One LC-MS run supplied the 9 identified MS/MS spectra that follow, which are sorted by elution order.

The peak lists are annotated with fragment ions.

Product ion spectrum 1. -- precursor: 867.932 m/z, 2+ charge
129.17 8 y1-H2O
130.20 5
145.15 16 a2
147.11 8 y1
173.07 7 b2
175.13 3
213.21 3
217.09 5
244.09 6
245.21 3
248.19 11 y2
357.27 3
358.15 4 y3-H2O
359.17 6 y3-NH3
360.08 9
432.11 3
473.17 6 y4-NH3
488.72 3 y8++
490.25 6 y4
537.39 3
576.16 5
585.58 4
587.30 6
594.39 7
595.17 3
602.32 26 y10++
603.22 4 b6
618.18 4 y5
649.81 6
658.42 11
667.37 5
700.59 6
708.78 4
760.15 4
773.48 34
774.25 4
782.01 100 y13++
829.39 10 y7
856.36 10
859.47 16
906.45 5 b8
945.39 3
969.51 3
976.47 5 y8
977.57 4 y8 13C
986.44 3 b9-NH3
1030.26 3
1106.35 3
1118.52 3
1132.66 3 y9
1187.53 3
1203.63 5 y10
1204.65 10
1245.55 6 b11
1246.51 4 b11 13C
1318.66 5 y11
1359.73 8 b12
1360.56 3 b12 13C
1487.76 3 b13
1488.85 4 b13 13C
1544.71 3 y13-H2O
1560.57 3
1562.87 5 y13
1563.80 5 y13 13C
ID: TAPFDARFPNQNQTK 0.99

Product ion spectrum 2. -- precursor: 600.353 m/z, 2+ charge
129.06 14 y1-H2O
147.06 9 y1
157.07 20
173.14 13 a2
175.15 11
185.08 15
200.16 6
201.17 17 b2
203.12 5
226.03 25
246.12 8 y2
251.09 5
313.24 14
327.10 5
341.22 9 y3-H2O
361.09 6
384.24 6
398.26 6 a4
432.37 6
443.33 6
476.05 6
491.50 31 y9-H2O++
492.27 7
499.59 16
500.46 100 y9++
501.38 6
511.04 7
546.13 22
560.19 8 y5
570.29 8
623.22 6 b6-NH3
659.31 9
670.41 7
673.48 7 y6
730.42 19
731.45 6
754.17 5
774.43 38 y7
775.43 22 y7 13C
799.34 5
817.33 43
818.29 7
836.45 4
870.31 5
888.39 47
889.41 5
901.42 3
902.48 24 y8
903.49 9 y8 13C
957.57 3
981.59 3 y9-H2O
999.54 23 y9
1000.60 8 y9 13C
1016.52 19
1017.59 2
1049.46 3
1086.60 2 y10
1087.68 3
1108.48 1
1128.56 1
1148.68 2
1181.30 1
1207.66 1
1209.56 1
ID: LSPQTLNSIVK 0.99

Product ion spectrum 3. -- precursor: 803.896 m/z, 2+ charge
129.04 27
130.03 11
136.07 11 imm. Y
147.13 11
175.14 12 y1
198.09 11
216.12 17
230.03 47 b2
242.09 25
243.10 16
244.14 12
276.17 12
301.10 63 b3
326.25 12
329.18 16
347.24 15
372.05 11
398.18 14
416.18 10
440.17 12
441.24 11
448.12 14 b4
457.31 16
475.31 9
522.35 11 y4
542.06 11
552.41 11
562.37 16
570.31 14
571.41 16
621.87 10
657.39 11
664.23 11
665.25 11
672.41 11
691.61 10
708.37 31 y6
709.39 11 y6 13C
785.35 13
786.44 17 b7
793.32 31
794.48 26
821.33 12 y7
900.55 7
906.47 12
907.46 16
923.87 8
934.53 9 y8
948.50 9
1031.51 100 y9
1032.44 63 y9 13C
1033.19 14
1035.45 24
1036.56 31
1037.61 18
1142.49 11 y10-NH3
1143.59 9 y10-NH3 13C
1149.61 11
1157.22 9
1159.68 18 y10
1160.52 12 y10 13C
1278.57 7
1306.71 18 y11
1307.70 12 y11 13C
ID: NDAFQPLIGESYPR 0.99

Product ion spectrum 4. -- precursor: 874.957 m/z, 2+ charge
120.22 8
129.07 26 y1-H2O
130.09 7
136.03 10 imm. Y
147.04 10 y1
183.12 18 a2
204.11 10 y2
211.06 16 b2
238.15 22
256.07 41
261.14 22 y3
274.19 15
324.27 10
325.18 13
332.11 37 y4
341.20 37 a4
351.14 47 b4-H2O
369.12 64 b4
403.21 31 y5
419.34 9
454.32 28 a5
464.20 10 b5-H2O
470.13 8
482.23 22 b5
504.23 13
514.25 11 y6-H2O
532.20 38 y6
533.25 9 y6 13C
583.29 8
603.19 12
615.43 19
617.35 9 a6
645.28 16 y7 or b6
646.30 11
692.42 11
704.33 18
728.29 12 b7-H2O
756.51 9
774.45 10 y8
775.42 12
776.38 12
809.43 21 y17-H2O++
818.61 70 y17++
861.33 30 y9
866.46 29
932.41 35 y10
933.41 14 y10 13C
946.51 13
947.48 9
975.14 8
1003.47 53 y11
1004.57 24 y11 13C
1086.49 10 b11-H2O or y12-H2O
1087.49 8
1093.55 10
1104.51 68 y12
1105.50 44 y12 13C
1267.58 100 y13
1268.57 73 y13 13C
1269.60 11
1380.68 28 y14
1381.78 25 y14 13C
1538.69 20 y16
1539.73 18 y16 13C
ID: LPGTIYTAASEIEAAGGK 0.99

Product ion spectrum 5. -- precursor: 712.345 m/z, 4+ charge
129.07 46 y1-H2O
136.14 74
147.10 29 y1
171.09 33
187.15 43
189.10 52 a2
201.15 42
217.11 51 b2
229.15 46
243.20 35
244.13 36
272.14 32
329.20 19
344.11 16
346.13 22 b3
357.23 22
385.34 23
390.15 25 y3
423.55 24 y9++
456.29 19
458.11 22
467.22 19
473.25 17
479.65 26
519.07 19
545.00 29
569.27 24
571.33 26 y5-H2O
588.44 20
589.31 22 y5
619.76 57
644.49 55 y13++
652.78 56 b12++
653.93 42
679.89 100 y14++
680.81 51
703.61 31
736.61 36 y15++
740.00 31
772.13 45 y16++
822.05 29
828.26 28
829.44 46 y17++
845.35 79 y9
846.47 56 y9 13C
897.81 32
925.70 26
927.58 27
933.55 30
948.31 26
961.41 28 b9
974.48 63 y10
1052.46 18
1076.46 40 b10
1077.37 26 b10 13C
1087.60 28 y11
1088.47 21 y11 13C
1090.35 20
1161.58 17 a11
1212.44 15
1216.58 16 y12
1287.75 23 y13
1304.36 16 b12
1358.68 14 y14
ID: SEESAKDDVDLDALAAEIEGAGAAKDQK 0.99

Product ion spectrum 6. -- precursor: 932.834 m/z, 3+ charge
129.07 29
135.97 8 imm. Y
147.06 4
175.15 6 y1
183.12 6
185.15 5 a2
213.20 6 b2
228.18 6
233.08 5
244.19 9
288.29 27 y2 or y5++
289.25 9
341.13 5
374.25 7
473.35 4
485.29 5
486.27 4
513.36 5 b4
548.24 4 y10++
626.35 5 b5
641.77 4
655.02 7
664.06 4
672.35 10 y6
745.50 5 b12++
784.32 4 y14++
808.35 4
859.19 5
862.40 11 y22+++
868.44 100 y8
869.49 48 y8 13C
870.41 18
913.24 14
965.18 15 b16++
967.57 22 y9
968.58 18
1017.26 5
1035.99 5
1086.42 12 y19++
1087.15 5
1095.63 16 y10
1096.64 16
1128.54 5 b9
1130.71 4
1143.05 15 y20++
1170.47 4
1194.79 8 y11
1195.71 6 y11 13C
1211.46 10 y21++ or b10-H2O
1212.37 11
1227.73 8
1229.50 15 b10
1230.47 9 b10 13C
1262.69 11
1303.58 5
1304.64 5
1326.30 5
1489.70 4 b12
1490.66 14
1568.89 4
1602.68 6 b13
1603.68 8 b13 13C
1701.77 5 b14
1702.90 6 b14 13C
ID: VIYHLDEEETPYLVKVPVPATDIR 0.99

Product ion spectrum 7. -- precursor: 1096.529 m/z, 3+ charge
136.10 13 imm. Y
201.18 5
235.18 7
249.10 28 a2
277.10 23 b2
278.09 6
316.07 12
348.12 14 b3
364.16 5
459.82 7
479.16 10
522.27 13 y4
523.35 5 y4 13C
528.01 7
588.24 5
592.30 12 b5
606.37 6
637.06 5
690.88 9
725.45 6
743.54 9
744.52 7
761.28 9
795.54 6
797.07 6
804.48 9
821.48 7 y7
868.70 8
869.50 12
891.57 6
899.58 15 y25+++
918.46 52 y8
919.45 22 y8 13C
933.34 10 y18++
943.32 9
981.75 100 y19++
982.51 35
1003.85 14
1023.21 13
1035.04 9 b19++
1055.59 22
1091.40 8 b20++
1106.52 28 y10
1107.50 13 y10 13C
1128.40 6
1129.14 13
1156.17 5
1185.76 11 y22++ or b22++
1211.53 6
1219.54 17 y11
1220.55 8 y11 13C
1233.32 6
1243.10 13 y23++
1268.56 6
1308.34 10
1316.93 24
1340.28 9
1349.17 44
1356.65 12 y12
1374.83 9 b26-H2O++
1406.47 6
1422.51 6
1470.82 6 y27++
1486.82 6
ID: IYAEDPDNNFM[Oxidation]PGAGPLLHLSTPPSDVFTR 0.99

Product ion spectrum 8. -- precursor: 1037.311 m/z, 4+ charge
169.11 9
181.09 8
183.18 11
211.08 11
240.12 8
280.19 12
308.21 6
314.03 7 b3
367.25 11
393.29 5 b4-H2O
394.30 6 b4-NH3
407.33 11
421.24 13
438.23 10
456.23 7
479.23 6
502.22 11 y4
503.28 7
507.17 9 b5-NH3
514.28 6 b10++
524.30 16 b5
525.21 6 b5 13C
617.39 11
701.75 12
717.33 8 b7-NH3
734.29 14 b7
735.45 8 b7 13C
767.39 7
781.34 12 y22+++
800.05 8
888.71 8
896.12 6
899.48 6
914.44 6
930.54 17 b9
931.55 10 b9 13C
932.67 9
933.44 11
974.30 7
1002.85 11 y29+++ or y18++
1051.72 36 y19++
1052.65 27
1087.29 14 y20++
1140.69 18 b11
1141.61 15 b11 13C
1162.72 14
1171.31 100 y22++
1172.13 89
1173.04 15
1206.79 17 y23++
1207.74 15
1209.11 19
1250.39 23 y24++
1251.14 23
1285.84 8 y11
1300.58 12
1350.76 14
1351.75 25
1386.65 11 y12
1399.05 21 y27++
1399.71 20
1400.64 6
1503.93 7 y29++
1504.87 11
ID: QNAPIPLPVPLPLPTVSAPAAPTSELSTTTAPKEEKPEEK 0.90

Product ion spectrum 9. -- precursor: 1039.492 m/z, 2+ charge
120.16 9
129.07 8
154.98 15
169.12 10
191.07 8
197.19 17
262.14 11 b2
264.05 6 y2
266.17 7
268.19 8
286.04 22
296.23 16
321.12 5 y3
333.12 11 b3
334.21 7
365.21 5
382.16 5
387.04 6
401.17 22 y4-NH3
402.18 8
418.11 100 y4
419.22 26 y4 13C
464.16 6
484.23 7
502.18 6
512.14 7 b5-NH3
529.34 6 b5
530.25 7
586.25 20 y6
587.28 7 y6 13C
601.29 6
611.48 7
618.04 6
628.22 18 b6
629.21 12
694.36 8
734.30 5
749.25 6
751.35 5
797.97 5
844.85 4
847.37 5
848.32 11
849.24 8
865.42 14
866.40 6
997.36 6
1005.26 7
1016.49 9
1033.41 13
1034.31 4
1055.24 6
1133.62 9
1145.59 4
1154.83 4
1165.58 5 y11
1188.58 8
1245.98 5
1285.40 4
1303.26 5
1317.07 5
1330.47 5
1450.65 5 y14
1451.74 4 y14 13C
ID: FNAPVVPSTFNFGNPAPGMN 0.90

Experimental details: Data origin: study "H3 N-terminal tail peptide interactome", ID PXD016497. The sample material stems from Xenopus laevis. Sample conditions: material: egg extract; extract: biotinylated H3.3 N-terminal tail peptide pull-down, streptavidin beads. Digest: trypsin. Spectra were recorded on Orbitrap Fusion using HCD fragmentation. Fragment m/z values are accurate only to about 0.5.